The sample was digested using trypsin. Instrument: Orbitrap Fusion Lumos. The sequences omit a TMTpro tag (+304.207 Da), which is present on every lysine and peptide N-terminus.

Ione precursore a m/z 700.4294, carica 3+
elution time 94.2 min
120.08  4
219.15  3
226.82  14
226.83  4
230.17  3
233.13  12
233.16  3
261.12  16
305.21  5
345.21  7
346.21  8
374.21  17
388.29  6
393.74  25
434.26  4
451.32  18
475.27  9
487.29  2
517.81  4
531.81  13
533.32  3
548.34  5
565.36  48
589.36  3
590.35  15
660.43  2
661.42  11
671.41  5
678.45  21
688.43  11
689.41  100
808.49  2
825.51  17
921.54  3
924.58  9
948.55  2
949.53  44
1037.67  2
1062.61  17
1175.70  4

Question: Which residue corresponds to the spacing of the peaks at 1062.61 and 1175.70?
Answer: The spacing comes out at 113.09. That corresponds to leucine or isoleucine (L/I), residue mass 113.08.

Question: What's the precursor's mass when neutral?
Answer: 2098.266 Da, calculated as (m/z − 1.00728) × 3.

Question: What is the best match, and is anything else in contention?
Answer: Q(+0.98)VGVPYIIVFLNK (99%)

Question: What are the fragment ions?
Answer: 689.41 b_4, 565.36 y_2, 949.53 b_6, 678.45 y_3, 451.32 y_1, 825.51 y_4, 1062.61 b_7, 374.21 int. PYI, 261.12 int. PY, 590.35 b_3, 233.13 int. PY-CO, 661.42 y_3-NH3, 924.58 y_5, 305.21 tag ion, 548.34 y_2-NH3, 671.41 b_4-H2O, 434.26 b_1, 1175.70 b_8, 120.08 immonium F, 921.54 a_6, 533.32 b_2, 487.29 int. PYII, 660.43 y_3-H2O, 1037.67 y_6, 808.49 y_4-NH3

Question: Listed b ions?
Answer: b1, b2, b3, b4, b6, b7 and b8.

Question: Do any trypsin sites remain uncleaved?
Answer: Zero.

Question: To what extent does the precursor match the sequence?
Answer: m/z calculated: 700.4302. Resulting error: -1.1 ppm.